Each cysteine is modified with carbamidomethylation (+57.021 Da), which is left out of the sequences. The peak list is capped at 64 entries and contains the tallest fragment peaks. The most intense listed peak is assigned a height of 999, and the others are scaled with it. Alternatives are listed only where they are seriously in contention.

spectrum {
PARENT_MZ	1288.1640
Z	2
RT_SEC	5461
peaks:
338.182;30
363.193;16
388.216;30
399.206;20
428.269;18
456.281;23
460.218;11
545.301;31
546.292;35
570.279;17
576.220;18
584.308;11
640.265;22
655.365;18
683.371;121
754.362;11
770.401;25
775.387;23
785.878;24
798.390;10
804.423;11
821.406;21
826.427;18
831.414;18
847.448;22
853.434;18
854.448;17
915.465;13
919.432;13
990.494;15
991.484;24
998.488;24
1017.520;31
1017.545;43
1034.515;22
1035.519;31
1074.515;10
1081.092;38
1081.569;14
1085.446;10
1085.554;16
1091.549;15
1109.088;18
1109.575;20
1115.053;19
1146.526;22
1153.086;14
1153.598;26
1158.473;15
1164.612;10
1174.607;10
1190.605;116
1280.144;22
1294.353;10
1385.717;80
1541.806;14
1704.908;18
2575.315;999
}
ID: VTASGPGLSTYGVPASLPVEFAIDAR
Certainty: 0.90
Theoretical neutral mass: 2574.3330 Da | Precursor mass error: -7.6 ppm | Matched intensity: 24% | Backbone bonds with an ion: 11 of 25 | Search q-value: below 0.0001 | Organism: Bos taurus | Order taken from the database: V1-S4, G5-G7, P14-L17, P18-V19, E20-F21, A22-R26
Labelled peaks:
| m/z | ion |
|---|---|
| 545.301 | y5 |
| 570.279 | b7 |
| 683.371 | b8 |
| 770.401 | b9 |
| 821.406 | y7 |
| 853.434 | b10-H2O |
| 1017.545 | y9 |
| 1034.515 | b11 |
| 1091.549 | b12 |
| 1109.088 | y22++ |
| 1190.605 | b13 |
| 1385.717 | y13 |
| 1541.806 | y15 |
| 1704.908 | y16 |

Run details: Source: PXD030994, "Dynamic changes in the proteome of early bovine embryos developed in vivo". The sample material stems from Bos taurus. Enzymatic digestion was performed using trypsin. For these measurements the instrument was timsTOF Pro.